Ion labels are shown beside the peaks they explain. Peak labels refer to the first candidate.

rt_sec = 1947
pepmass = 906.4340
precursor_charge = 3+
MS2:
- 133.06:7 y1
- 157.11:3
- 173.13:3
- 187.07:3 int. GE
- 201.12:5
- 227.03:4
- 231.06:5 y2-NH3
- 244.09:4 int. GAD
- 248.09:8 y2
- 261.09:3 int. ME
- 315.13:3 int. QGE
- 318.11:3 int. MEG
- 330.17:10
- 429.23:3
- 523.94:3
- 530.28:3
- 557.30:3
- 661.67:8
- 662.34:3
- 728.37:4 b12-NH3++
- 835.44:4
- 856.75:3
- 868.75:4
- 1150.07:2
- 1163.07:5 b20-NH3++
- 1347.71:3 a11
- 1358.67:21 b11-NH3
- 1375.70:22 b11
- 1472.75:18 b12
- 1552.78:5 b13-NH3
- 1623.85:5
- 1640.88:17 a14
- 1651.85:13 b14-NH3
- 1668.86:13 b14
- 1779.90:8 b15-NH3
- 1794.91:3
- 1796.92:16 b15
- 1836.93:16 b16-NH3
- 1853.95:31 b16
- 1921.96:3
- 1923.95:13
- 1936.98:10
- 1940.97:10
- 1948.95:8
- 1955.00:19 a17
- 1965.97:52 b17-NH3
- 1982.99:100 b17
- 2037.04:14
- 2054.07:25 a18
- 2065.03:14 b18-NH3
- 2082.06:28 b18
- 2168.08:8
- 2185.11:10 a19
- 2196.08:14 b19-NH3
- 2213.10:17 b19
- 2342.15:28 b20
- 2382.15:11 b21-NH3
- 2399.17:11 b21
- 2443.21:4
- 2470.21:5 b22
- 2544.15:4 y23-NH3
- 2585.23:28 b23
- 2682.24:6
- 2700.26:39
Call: RPYGRRPQYSNPPVQGEVMEGADN (almost certain, 99%)
Modified residues: none
Calculated monoisotopic mass: 2716.2776 Da
Mass error: +0.9 ppm
Backbone bonds with an ion: 12 of 23
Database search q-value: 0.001
Source protein: Y-box-binding protein 1 (YBX1, P67809)
Location: 200-223
Protein's organism: Homo sapiens
Precursor neutral mass: 2716.280 Da
Order not fixed by the main ion series: R1-N11, P13-V14

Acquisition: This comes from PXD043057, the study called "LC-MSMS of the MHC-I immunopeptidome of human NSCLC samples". Taxon: Homo sapiens. The sample: material: lung tumor tissue; clinical group: non-small cell lung carcinoma; extract: MHC class I immunoprecipitation (W6/32), eluted peptides. The peptides were not produced by a protease digestion step. Instrument | orbitrap.